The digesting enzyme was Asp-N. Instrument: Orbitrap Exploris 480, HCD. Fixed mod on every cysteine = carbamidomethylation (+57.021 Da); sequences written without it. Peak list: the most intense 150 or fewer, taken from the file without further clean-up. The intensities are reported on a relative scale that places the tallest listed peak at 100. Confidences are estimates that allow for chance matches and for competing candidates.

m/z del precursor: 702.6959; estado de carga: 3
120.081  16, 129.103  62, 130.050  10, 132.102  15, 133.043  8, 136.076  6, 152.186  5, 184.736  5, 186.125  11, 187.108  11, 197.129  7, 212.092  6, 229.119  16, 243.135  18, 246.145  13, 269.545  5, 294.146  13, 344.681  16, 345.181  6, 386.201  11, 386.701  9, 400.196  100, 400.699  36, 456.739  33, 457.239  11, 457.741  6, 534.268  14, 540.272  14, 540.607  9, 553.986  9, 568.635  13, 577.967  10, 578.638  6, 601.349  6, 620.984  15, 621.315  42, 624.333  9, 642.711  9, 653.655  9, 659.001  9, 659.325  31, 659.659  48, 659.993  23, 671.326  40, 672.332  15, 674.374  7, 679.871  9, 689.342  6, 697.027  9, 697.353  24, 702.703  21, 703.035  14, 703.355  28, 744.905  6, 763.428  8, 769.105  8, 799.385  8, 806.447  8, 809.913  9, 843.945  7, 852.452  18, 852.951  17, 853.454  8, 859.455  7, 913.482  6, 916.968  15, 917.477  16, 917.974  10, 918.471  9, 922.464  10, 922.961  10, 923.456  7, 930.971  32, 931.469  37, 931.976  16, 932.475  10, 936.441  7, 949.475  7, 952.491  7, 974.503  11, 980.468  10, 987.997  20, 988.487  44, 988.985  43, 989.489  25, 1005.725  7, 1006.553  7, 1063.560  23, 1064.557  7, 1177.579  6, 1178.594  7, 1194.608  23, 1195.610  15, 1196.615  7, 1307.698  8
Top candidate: DRVYHQLMGHRPQLENL
Confidence: 0.99
Other candidates: -
Mods: none; Theoretical neutral mass: 2105.0589 Da; Mass error: +3.3 ppm; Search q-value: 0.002; Measured neutral mass: 2105.066 Da; Peptide ends: one end was not made by the enzyme; Stretches of unproven order: D1-Y4, H10-R11, P12-Q13, L14-E15
Fragment ions:
b6²⁺: 400.196
b5: 671.326
b15²⁺ isotope: 931.469
b6²⁺ isotope: 400.699
b7²⁺: 456.739
b15²⁺: 930.971
b11²⁺: 697.353
y10: 1194.608
y9: 1063.560
b16²⁺: 987.997
internal-LE: 243.135
y7-NH3: 852.452
b15²⁺ 2nd isotope: 931.976
y2-NH3: 229.119
y1: 132.102
y10 isotope: 1195.610
b5 isotope: 672.332
b4: 534.268
y2: 246.145
b7²⁺ isotope: 457.239
b15-NH3²⁺ isotope: 922.961
b15²⁺ 3rd isotope: 932.475
b15-NH3²⁺: 922.464
p-NH3³⁺: 697.027
b13²⁺: 809.913
y11: 1307.698
b6: 799.385
y7-NH3 isotope: 853.454
y8: 1006.553
b15-NH3²⁺ 2nd isotope: 923.456
y9 isotope: 1064.557
y10 2nd isotope: 1196.615
y10-NH3: 1177.579
immonium Y: 136.076
b7²⁺ 2nd isotope: 457.741